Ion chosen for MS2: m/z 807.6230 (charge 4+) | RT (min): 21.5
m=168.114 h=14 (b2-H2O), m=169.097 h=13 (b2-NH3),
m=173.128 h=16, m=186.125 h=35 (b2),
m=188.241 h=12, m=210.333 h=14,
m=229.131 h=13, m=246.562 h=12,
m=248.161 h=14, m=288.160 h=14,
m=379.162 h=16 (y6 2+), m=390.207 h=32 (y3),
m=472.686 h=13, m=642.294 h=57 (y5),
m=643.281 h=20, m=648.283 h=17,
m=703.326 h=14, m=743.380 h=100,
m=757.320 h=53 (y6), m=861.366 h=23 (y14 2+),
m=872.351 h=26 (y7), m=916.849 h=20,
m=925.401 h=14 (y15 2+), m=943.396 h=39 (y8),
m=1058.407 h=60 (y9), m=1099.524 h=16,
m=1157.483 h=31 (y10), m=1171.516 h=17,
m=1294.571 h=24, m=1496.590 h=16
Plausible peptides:
  GKQQTESKGSFSIQYTYHVDAN(+0.98)DHDQSR 0.85
Calculated mass: 3226.4552 Da; Mass error: +2.4 ppm; Intensity explained: 54%; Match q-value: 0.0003; Source protein: Semenogelin-1 (SEMG1, P04279); Species: Homo sapiens; Order not shown by the fragments: G1-K2, Q3-I13, Y15-H18, H24-D25, Q26-R28

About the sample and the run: The sample under study is from Homo sapiens. The protein sample was treated with trypsin for digestion. Mass spectrometer used: Q Exactive HF.